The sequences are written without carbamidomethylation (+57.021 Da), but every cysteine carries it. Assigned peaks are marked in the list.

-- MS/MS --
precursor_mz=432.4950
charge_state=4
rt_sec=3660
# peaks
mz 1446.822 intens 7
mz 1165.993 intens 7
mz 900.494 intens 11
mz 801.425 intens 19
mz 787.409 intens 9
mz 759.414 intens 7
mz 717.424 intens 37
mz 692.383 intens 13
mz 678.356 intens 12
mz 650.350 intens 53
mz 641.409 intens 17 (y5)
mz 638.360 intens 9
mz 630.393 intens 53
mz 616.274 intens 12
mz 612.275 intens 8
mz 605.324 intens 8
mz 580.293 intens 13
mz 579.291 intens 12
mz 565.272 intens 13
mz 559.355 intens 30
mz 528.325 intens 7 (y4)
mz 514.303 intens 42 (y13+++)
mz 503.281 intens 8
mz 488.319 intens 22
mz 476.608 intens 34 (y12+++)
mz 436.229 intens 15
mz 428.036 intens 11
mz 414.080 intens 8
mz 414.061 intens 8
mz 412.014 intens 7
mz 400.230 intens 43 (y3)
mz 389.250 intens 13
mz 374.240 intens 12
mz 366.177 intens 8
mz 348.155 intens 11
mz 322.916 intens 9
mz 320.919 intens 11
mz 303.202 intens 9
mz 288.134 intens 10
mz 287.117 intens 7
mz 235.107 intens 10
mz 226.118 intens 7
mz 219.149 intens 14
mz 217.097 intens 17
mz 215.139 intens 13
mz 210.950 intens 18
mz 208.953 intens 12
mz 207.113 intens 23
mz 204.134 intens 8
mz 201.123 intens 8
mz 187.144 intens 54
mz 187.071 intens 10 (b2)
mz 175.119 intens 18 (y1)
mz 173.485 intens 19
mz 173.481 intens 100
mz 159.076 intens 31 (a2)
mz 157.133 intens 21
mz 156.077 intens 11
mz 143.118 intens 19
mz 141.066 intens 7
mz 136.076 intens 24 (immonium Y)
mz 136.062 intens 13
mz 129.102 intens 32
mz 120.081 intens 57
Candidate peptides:
  DAIARPEAYVLKPQR, probability 90%
Modifications: none
Chemical formula: C77H127N23O22
Calculated monoisotopic mass: 1725.9526 Da
Precursor error: -1.0 ppm
Cleavages seen: 6 of 14
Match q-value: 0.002
From protein: Glutathione synthetase (CHLRE_17g708800v5, A0A2K3CPI0)
Probable co-eluting peptide: TIFEAVGK/2 at m/z 432.74, with y2 204.134, b2 215.139, y3 303.202, y4 374.240, y5 503.281, y6 650.350

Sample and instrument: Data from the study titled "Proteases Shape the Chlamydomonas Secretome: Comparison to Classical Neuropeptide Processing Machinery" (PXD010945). Sampled organism(s): Chlamydomonas reinhardtii. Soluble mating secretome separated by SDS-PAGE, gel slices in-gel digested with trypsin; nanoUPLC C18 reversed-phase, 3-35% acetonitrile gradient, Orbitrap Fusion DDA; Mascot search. Conditions of this sample: material: soluble secretome of mating gametes; extract: SDS-PAGE gel slice, tryptic digest. Digestion was done with trypsin. Precursors were fragmented using HCD; instrument: Orbitrap Fusion.